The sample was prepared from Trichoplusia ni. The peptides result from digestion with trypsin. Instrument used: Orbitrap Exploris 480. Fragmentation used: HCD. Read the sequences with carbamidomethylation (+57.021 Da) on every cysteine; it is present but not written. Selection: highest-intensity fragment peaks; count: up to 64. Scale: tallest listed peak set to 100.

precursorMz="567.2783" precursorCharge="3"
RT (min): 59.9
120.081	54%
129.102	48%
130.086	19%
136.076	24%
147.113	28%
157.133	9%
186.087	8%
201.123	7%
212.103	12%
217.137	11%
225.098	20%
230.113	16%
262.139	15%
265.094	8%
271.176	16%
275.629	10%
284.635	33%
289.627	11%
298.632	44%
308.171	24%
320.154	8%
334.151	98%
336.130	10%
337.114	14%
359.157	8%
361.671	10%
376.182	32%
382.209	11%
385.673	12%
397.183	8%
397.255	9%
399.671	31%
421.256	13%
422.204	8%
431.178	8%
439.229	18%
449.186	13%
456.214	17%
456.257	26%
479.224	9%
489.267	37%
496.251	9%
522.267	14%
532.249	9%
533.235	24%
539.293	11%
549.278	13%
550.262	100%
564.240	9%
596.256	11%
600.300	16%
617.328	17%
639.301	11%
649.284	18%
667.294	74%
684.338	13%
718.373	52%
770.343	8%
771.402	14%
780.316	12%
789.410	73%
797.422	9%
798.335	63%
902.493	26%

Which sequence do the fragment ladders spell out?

With m/z 567.2783 and charge 3+, the precursor has a neutral mass of 1698.813 Da.

From the C-terminus, the y series, with water plus one proton (19.018) as its origin:
y1 147.113: +128.095 = K
y2 262.139: +115.026 = D
y3 376.182: +114.043 = N
y4 489.267: +113.085 = L/I
y5 617.328: +128.061 = Q
y6 718.373: +101.045 = T
y7 789.410: +71.037 = A
y8 902.493: +113.083 = L/I
What is left from the last y ion to MH+: 797.33 = residues left unassigned

Beginning at a proton (1.007), read the b ions from the N-terminus:
b2 225.098: +224.091 = a gap consistent with H + S
b4 449.186: +224.088 = a gap consistent with H + S
b5 596.256: +147.070 = F
b6 667.294: +71.038 = A
b7 798.335: +131.041 = M

Reading, N- to C-terminus: <gap 224.091><gap 224.088>FAMLATQLNDK (unresolved stretches are given as masses). Any L could be I.

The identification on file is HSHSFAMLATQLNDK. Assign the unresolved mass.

224.091: HS, 224.091 by calculation
224.088: HS, 224.091 by calculation
The whole peptide comes to 1698.815 Da, against 1698.813 measured.

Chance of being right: 0.99
Peak labels: [(147.113, "y1+ +K"), (262.139, "y2+ +D"), (376.182, "y3+ +N"), (489.267, "y4+ +L"), (617.328, "y5+ +Q"), (718.373, "y6+ +T"), (789.410, "y7+ +A"), (902.493, "y8+ +L"), (225.098, "b2+ +HS"), (449.186, "b4+ +HS"), (596.256, "b5+ +F"), (298.632, "b5++"), (667.294, "b6+ +A"), (334.151, "b6++"), (798.335, "b7+ +M"), (399.671, "b7++"), (456.214, "b8++ +L"), (129.102, "y1-H2O+"), (130.086, "y1-NH3+"), (359.157, "y3-NH3+"), (600.300, "y5-NH3+"), (771.402, "y7-H2O+"), (431.178, "b4-H2O+"), (289.627, "b5-H2O++"), (649.284, "b6-H2O+"), (639.301, "a6+"), (770.343, "a7+"), (212.103, "int. TQ-H2O"), (230.113, "int. TQ"), (120.081, "F immonium")]